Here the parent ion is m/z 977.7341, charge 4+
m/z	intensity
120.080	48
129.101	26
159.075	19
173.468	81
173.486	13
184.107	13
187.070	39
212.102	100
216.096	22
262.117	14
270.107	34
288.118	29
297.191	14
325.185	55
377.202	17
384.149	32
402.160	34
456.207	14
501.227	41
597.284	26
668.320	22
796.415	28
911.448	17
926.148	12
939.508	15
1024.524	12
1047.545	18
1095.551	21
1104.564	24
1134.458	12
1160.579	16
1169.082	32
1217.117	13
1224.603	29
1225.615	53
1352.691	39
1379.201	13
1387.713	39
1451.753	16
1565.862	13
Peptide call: DATNVGDEGGFAPNILENSEALELVKEAIDKAGYTEK (prob. 0.99)
Error: +1.6 ppm
Explained intensity: 87%
Cleavages seen: 20 of 36
Organism: Homo sapiens
Observed mass: 3906.907 Da
Fragment matches:
120.080	48	Imm-F
129.101	26	y1-H2O
159.075	19	a2
173.468	81	?
173.486	13	?
184.107	13	int. PN-CO
187.070	39	b2
212.102	100	int. PN
216.096	22	int. TN
262.117	14	y4-NH3++
270.107	34	b3-H2O
288.118	29	b3
297.191	14	?
325.185	55	int. PNI
377.202	17	y3
384.149	32	b4-H2O
402.160	34	b4
456.207	14	?
501.227	41	b5
597.284	26	y5
668.320	22	y6
796.415	28	y7
911.448	17	y8
926.148	12	?
939.508	15	y17++
1024.524	12	y9
1047.545	18	y19++
1095.551	21	y10
1104.564	24	y20++
1134.458	12	b12
1160.579	16	y21-NH3++
1169.082	32	y21++
1217.117	13	y22-NH3++
1224.603	29	y11
1225.615	53	y22++
1352.691	39	y12
1379.201	13	y25-NH3++
1387.713	39	y25++
1451.753	16	y13
1565.862	13	?

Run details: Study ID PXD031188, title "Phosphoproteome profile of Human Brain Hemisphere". The sample was taken from Homo sapiens. Sample conditions: material: brain, cerebellar vermis; hemisphere: left; extract: TiO2 phosphopeptide enrichment. Cleaved with trypsin. Measured on Orbitrap Fusion (HCD).